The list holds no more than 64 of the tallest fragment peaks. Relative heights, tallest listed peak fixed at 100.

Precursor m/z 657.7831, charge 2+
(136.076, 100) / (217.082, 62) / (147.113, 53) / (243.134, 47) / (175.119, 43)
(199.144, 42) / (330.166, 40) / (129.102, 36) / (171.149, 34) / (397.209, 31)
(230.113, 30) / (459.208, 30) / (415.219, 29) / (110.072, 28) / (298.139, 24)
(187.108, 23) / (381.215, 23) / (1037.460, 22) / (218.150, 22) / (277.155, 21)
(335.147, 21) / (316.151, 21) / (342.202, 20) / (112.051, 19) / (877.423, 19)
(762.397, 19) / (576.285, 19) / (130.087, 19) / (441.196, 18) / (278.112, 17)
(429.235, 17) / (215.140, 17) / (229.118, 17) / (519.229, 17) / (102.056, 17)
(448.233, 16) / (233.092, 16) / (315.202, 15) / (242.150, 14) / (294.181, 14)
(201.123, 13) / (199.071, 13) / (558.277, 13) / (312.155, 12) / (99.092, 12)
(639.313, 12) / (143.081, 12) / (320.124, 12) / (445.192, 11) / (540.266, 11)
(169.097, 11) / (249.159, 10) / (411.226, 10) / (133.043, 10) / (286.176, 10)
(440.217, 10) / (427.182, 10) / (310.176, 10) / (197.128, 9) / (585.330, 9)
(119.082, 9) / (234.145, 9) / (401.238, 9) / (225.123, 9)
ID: YNC(cam)DK(cm)QIC(cam)R - moderate, 75%; alternatively something unlisted - very low, 25%
Fragment ions: 175.12 y1; 335.15 y2; 448.23 y3; 576.29 y4; 762.40 y5; 877.42 y6; 1037.46 y7; 519.23 y7++; 278.11 b2; 133.04 Imm-C(cam); 136.08 Imm-Y

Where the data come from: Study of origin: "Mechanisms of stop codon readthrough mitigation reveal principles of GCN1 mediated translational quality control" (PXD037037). Species in the dataset: Caenorhabditis elegans and Homo sapiens. The digestion used trypsin. Spectra from Q Exactive HF, fragmentation method HCD.